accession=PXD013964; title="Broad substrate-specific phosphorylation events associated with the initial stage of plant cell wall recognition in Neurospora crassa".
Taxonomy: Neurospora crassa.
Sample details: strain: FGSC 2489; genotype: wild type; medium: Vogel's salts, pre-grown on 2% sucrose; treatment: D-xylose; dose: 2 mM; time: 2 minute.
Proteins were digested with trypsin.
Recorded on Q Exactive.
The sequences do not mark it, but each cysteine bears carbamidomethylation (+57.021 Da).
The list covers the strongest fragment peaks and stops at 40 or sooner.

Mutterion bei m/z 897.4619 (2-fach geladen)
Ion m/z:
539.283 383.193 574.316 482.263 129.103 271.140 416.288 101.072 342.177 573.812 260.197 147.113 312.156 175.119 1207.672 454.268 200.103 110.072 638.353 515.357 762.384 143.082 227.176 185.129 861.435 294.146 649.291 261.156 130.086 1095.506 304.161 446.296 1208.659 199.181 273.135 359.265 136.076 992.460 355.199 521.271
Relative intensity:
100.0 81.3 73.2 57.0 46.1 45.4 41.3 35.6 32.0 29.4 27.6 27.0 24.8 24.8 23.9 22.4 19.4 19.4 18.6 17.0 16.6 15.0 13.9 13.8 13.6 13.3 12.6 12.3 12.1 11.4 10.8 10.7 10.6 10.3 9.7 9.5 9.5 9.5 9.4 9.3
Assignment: AAQAMNPDLEGHIVSLK
Certainty: fairly high
PTMs: none
Calculated mass: 1792.9142 Da
Precursor mass error: -2.7 ppm
Share of listed intensity explained: 31%
Cleavages seen: 7 of 16
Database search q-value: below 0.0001
Protein: Ubiquitin-activating enzyme E1 1 (NCU04370, Q7RWR0)
Organism: Neurospora crassa
Precursor neutral mass: 1792.909 Da
Order not fixed by the main ion series: M5-N6, P7-I13, V14-S15
Fragment matches: 147.113 -> y1 +K; 260.197 -> y2 +L; 446.296 -> y4 +VS; 1207.672 -> y11; 143.082 -> b2 +AA; 271.140 -> b3 +Q; 342.177 -> b4 +A; 129.103 -> y1-H2O; 130.086 -> y1-NH3; 649.291 -> internal-PDLEGH; 101.072 -> Q immonium; 110.072 -> H immonium